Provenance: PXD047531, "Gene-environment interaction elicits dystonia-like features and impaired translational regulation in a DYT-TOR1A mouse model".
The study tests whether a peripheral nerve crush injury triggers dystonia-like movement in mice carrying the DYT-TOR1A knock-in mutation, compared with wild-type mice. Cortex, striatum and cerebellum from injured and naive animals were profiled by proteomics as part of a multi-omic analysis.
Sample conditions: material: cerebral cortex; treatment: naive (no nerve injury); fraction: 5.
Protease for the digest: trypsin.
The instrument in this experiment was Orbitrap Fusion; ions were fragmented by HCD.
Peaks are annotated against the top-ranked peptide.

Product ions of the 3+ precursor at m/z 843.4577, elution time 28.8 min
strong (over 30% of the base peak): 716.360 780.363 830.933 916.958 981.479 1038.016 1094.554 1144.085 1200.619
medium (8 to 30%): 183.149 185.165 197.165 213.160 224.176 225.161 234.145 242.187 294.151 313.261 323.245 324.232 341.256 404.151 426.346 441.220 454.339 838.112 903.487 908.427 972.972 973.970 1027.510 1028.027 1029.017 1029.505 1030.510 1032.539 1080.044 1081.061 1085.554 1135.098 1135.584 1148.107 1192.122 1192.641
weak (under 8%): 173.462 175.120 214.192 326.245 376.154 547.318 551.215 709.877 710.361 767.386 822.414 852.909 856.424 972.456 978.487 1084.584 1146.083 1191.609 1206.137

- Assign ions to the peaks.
  * 185.17 = LV-CO internal
* 213.16 = LV internal
* 214.19 = a2
* 224.18 = b2-H2O
* 225.16 = b2-NH3
* 234.15 = y2
* 242.19 = b2
* 313.26 = a3
* 323.25 = b3-H2O
* 324.23 = b3-NH3
* 326.25 = LVI internal
* 341.26 = b3
* 426.35 = a4
* 454.34 = b4
* 547.32 = y5
* 709.88 = y12++
* 822.41 = y14-NH3++
* 830.93 = y14++
* 903.49 = y8
* 908.43 = y16-NH3++
* 916.96 = y16++
* 972.46 = y17-H2O++
* 972.97 = y17-NH3++
* 981.48 = y17++
* 1029.02 = y18-H2O++
* 1029.51 = y18-NH3++
* 1032.54 = y9
* 1038.02 = y18++
* 1085.55 = y19-H2O++
* 1094.55 = y19++
* 1135.10 = y20-H2O++
* 1135.58 = y20-NH3++
* 1144.09 = y20++
* 1148.11 = b20++
* 1191.61 = b21++
* 1192.12 = y21-NH3++
* 1200.62 = y21++

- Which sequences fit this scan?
  KLVIIEGDLERTEERAELAESK
Confidence: 99%

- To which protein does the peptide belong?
  Tropomyosin alpha-3 chain (Tpm3, P21107), residues 169 to 190.

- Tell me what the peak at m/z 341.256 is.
  m/z 341.256 corresponds to b3, i.e. the first 3 residues (KLV), charge 1+.